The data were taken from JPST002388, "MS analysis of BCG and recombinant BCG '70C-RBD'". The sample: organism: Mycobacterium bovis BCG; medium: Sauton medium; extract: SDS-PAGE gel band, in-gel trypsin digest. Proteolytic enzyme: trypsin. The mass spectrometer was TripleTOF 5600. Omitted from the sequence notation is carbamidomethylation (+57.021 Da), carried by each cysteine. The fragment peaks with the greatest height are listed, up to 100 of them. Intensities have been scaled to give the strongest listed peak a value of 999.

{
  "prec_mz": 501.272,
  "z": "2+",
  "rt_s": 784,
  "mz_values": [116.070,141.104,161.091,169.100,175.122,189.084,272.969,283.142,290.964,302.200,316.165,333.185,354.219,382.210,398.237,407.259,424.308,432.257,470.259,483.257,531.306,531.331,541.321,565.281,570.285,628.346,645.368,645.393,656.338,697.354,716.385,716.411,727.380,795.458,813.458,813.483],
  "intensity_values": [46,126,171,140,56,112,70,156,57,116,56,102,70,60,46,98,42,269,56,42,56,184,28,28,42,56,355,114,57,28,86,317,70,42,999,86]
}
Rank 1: TSPANVVGTR
Confidence: 99%
Other contenders: none
Calculated monoisotopic mass: 1000.5302 Da; Share of listed intensity explained: 67%; Backbone bonds with an ion: 7 of 9; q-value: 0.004; Order not fixed by the main ion series: T1-S2, G8-T9
Fragment assignments:
- y8, 813.46
- y6, 645.37
- y7, 716.41
- y4, 432.26
- y5, 531.33
- a2, 161.09
- int PAN, 283.14
- b2, 189.08
- y3, 333.19
- int PANV, 382.21
- y1, 175.12
- y3-NH3, 316.17
- y6-NH3, 628.35
- y8-H2O, 795.46
- b6, 570.29